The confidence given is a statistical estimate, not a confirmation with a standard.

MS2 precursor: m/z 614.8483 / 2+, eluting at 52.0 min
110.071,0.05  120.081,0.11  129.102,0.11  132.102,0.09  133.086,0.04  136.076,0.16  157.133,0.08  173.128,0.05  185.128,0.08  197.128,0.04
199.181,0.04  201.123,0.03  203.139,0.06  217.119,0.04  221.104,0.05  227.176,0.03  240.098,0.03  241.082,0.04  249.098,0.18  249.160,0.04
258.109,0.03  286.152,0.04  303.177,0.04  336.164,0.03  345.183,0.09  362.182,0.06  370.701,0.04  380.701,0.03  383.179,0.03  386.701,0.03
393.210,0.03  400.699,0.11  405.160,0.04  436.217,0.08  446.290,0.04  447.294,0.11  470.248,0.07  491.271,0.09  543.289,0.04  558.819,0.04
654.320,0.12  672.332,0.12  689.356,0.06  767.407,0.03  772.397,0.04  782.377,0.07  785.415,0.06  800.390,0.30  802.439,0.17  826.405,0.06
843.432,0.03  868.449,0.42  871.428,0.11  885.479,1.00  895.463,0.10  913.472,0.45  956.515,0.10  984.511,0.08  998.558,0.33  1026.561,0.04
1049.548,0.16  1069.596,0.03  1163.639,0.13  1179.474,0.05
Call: REKEEQILAL
Match confidence: 0.99
Modified residues: none
Formula: C53H93N15O18
Theoretical neutral mass: 1227.6823 Da
Precursor error: -0.2 ppm
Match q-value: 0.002
Neutral mass: 1227.682 Da
Stretches of unproven order: R1-E2, K3-E4
What each peak is:
* 132.102 = y(1)
* 185.128 = y(2)-18
* 203.139 = y(2)
* 286.152 = b(2)
* 400.699 = b(6)^2
* 543.289 = b(4)
* 654.320 = b(5)-18
* 672.332 = b(5)
* 772.397 = a(6)
* 782.377 = b(6)-18
* 800.390 = b(6)
* 885.479 = a(7)
* 895.463 = b(7)-18
* 913.472 = b(7)
* 998.558 = a(8)
* 1026.561 = b(8)

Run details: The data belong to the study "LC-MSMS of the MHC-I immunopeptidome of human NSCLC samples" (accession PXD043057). The material is from Homo sapiens. Recorded for this sample: material: lung tumor tissue; clinical group: non-small cell lung carcinoma; extract: MHC class I immunoprecipitation (W6/32), eluted peptides. The workflow contained no protease digestion step. Acquired on orbitrap.